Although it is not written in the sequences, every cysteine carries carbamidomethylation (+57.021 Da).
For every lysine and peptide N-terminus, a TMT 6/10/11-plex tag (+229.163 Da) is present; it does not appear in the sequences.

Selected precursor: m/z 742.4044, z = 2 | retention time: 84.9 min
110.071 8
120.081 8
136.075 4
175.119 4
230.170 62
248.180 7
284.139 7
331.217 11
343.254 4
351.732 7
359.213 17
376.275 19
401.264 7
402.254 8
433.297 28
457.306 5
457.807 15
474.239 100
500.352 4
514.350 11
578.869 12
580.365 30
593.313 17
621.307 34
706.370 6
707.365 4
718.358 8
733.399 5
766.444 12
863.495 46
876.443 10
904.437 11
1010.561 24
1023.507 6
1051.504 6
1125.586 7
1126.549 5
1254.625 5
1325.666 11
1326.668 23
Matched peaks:
  376.275 y1 +K
  433.297 y2 +G
  580.365 y3 +F
  766.444 y4 +W
  863.495 y5 +P
  1010.561 y6 +F
  1125.586 y7 +D
  359.213 b1 +E
  474.239 b2 +D
  621.307 b3 +F
  718.358 b4 +P
  904.437 b5 +W
  1051.504 b6 +F
  331.217 a1
  593.313 a3
  876.443 a5
  1023.507 a6
  733.399 precursor-H2O++
  284.139 int(PW)
  120.081 imm F
  230.170 tag ion
Ranking: {"EDFPWFGK": "99%"}
Mass error: +2.0 ppm
Explained intensity: 76%
Cleavages seen: 7 of 7
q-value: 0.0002
Organism: Mus musculus
Precursor neutral mass: 1482.794 Da

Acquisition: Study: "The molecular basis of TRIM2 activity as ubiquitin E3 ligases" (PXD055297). Species in the dataset: Homo sapiens and Mus musculus. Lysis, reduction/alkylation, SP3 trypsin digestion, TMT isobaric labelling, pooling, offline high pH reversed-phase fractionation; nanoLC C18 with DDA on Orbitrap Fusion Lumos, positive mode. Conditions of this sample: method: TMT isobaric labelling, high pH reversed-phase fractionation, nanoLC-MS/MS DDA; fraction: fraction 3. Digest: trypsin. The peptide ions were fragmented by HCD.